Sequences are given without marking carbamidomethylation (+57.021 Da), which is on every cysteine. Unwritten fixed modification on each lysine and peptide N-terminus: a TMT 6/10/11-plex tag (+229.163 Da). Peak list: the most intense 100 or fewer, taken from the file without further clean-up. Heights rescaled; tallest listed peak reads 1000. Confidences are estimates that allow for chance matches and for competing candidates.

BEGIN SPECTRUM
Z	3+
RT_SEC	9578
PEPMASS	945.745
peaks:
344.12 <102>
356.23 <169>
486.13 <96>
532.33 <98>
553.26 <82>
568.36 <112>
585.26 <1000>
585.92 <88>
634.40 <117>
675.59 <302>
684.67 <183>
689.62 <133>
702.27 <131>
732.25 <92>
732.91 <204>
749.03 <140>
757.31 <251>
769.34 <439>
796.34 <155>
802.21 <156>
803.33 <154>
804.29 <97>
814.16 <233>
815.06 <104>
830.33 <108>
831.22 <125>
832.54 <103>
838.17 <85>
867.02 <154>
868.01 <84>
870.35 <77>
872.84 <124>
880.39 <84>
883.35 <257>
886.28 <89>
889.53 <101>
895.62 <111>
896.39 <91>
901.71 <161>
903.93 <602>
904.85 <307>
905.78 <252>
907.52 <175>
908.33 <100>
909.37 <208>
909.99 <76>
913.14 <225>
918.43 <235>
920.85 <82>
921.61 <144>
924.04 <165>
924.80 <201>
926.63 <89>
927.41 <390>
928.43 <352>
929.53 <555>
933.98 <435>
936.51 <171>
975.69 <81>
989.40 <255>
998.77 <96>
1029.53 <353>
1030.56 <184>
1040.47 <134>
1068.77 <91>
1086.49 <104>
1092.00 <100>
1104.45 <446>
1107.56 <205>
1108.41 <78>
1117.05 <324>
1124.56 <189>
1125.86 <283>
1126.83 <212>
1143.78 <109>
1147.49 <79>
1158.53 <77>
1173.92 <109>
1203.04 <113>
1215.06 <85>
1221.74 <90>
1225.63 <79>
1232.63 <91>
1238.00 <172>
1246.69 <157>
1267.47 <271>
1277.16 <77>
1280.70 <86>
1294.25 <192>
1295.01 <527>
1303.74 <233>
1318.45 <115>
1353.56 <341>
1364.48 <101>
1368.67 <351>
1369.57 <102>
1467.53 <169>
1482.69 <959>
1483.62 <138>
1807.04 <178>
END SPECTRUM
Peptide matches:
1. NDQDTWDYTNPNLSGQGDPGSNPN | fairly confident
PTMs: only the fixed ones | Molecular formula: C115[13C]4H172N33[15N]O47 | Calculated monoisotopic mass: 2834.2219 Da | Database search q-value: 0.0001 | From protein: Heterogeneous nuclear ribonucleoprotein L (Hnrnpl, F1LQ48) | Position in protein: 275-298 | Residues the ladder does not order: N1-D4, T5-W6, P11-L13, S14-Q16, P19-G20, P23-N24
Fragment assignments:
344.12	y3
585.26	y6
702.27	b4
757.31	y8
903.93	b13^2
989.40	b6
1029.53	y11
1030.56	y11 iso1
1040.47	b16^2
1068.77	b17^2
1086.49	b7-H2O
1104.45	b7
1117.05	b18-H2O^2
1203.04	b20^2
1246.69	b21^2
1267.47	b8
1303.74	b22^2
1353.56	y14
1368.67	b9
1369.57	b9 iso1
1467.53	y15
1482.69	b10
1483.62	b10 iso1

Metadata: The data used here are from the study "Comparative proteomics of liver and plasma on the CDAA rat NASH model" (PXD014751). The origin of the sample is Rattus norvegicus. Conditions of this sample: strain: Han Wistar (RjHan:WI); time: 12 weeks on diet; diet: CDAA and CSAA animals mixed in one TMT plex. Digestion enzyme: trypsin. Run on Orbitrap Fusion Lumos, fragmented with CID. The fragment scans are low resolution (about ±0.5 m/z).